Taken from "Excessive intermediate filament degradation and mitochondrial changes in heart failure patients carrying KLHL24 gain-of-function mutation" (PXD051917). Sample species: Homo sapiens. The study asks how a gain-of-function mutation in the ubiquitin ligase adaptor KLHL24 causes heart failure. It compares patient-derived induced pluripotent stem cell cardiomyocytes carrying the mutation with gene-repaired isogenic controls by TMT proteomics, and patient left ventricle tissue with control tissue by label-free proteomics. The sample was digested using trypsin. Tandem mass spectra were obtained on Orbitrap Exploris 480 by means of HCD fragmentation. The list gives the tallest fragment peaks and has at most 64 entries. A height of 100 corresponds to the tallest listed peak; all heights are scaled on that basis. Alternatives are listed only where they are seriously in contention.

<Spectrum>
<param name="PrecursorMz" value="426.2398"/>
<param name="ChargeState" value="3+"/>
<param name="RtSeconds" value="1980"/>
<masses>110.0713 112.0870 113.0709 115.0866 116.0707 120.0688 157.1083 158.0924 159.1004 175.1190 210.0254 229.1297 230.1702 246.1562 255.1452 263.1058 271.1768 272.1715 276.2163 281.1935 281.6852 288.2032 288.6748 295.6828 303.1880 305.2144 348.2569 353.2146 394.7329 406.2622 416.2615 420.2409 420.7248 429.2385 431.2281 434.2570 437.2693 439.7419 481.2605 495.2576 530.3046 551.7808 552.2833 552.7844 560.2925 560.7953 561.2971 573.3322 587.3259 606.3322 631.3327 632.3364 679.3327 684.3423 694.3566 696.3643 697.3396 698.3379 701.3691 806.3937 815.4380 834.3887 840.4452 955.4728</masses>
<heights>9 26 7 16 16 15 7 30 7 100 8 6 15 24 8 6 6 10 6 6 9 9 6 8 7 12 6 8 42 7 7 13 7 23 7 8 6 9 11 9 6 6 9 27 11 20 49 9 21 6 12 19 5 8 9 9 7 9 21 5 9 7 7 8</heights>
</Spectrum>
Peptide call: [TMTpro]-DRNGNQLR (prob. 0.99)
Modifications: a TMTpro tag on the N-terminus
Chemical formula: C45[13C]7H90N18[15N]2O17
Mass error: +0.6 ppm
Explained intensity: 39%
Bonds covered: 7 of 7
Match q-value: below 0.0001
Source protein: Rho guanine nucleotide exchange factor 2 (ARHGEF2, Q92974)
Position in protein: 725-732
Order not shown by the fragments: none
Interpreted peaks:
175.12,y1
288.20,y2
416.26,y3
530.30,y4
587.33,y5
701.37,y6
429.24,y7++
420.24,b1
288.67,b2++
431.23,b5++
495.26,b6++
157.11,y1-H2O
158.09,y1-NH3
271.18,y2-NH3
684.34,y6-NH3
840.45,y7-NH3
420.72,y7-NH3++
112.09,immonium R-NH3
305.21,cleaved tag